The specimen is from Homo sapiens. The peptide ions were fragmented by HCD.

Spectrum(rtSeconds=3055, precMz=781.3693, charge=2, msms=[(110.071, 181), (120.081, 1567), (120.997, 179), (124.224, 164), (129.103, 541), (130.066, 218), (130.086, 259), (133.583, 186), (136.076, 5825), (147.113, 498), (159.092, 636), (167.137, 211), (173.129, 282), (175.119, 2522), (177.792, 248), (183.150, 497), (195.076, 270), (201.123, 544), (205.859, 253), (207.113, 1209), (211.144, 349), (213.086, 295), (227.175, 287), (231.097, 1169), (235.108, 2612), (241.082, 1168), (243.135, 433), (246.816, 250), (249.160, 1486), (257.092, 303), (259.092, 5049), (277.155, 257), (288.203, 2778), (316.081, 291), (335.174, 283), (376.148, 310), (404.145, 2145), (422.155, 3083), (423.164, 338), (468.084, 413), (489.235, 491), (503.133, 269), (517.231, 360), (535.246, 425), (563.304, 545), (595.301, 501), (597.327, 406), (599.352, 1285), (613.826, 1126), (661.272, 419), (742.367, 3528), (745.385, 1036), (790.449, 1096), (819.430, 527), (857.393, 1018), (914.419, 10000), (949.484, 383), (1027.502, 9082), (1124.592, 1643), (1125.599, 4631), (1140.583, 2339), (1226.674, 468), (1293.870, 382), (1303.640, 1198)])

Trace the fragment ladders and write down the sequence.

Taking the precursor at m/z 781.3693 with its charge of 2+, we get a neutral mass of 1560.724 Da.

y ladder from the C-terminus, baseline water + proton = 19.018:
y1 175.119: +156.101 = R
y2 288.203: +113.084 = L/I
y4 595.301: +307.098 = a gap, perhaps C(+57.02) + F
y5 742.367: +147.066 = F
y6 857.393: +115.026 = D
y7 914.419: +57.026 = G
y8 1027.502: +113.083 = L/I
y9 1140.583: +113.081 = L/I
y10 1303.640: +163.057 = Y
From the final y ion to the full peptide (MH+): 258.09 = tentatively E + E

Beginning at a proton (1.007), read the b ions from the N-terminus:
b2 259.092: +258.085 = tentatively E + E
b3 422.155: +163.063 = Y
b4 535.246: +113.091 = L/I

Result: [258.085 Da]YLLGDF[307.098 Da]LR, incomplete where a mass is shown. L = Leu or Ile.

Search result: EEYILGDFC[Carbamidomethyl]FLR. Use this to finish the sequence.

258.085 = EE (calculated 258.085)
307.098 = C[Carbamidomethyl]F (calculated 307.099)
Peptide mass: 1560.728 Da (calculated).

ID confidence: 99%
Fragment annotation:
120.081 imm(F)
136.076 imm(Y)
175.119 y1
227.175 int IL
231.097 a2
241.082 b2-H2O
249.160 int YI-CO
259.092 b2
277.155 int YI
288.203 y2
404.145 b3-H2O
422.155 b3
517.231 b4-H2O
535.246 b4
595.301 y4
742.367 y5
857.393 y6
914.419 y7
1027.502 y8
1140.583 y9
1303.640 y10